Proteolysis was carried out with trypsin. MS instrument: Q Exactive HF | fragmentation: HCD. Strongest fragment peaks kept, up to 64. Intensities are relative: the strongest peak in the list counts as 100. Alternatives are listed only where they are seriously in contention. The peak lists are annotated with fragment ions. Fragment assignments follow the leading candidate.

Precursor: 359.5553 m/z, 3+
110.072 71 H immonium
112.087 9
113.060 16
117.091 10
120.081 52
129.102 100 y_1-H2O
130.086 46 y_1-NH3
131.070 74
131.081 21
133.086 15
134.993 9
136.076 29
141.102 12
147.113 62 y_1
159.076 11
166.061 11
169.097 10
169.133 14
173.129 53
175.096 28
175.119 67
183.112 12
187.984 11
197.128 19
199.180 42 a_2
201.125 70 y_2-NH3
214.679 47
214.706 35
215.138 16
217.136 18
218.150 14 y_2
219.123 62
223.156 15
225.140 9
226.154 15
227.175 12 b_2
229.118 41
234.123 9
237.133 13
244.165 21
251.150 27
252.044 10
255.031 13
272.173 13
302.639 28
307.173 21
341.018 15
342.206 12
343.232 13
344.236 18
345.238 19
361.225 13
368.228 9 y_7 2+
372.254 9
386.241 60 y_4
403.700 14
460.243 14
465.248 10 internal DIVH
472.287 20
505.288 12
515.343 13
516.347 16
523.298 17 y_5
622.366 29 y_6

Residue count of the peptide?
A total of 10 residues.

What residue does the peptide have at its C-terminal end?
Lysine, i.e. K.

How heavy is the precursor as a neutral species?
1075.644 Da, which is the difference m/z − 1.00728 multiplied by 3.

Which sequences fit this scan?
- ILDIVHPAAK: 0.99

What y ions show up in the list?
y1, y2, y4, y5, y6 and y7.

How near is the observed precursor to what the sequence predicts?
Against the calculated m/z of 359.5536, the error is +4.7 ppm.

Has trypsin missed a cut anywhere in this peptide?
None present.